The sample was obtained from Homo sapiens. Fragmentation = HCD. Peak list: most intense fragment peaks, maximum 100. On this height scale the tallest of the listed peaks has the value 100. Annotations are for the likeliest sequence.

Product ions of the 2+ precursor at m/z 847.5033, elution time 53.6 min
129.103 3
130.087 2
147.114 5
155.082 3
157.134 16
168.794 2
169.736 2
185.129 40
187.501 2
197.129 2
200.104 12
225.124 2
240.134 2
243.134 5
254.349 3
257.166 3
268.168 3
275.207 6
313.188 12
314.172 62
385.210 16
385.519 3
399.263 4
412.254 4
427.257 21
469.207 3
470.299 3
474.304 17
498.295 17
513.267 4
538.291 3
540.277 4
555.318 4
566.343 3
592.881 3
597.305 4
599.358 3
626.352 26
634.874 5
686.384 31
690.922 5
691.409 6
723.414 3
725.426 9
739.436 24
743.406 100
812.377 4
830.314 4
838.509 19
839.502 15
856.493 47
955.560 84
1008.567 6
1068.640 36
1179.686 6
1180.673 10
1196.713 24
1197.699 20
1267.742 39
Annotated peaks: 147.114 y1 | 275.207 y2 | 474.304 y4 | 686.384 y6 | 743.406 y7 | 856.493 y8 | 955.560 y9 | 1068.640 y10 | 1196.713 y11 | 1267.742 y12 | 690.922 y13(2+) | 185.129 b2 | 314.172 b3 | 427.257 b4 | 498.295 b5 | 626.352 b6 | 739.436 b7 | 838.509 b8 | 129.103 y1-H2O | 130.087 y1-NH3 | 1179.686 y11-NH3 | 157.134 a2 | 399.263 a4 | 470.299 a5 | 155.082 GP internal | 200.104 AQ internal | 225.124 LE-H2O internal | 243.134 LE internal | 268.168 LGP internal | 313.188 IAQ internal | 412.254 AQIV internal | 540.277 PDAQK internal
Rank 1: ALEIAQIVLGPDAQKK
Confidence: 99%
Formula: C76H132N20O23 | Explained intensity: 82% | Bond coverage: 12 of 15